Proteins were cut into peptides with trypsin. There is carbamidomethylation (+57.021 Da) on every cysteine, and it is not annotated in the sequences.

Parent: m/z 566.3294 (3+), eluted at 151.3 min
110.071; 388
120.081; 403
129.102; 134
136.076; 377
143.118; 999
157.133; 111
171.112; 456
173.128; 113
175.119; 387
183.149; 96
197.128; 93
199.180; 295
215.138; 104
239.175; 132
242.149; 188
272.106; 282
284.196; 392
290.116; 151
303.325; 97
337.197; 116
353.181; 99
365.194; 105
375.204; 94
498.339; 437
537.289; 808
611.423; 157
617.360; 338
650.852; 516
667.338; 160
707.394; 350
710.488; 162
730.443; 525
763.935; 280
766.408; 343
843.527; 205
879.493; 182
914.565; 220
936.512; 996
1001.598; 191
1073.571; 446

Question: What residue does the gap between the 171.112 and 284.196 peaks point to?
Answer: The observed gap, 113.084, agrees with the residue mass of leucine or isoleucine (L/I), 113.084.

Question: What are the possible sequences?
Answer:
#1 GILLGAVHGIVESLYR (99%)

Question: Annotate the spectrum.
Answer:
- H immonium, 110.07
- Y immonium, 136.08
- a2, 143.12
- b2, 171.11
- y1, 175.12
- int LGA, 242.15
- b3, 284.20
- int GAVH, 365.19
- y9 2+, 537.29
- y12 2+, 650.85
- y5, 667.34
- y13 2+, 707.39
- y14 2+, 763.94
- y6, 766.41
- y7, 879.49
- y8, 936.51
- y9, 1073.57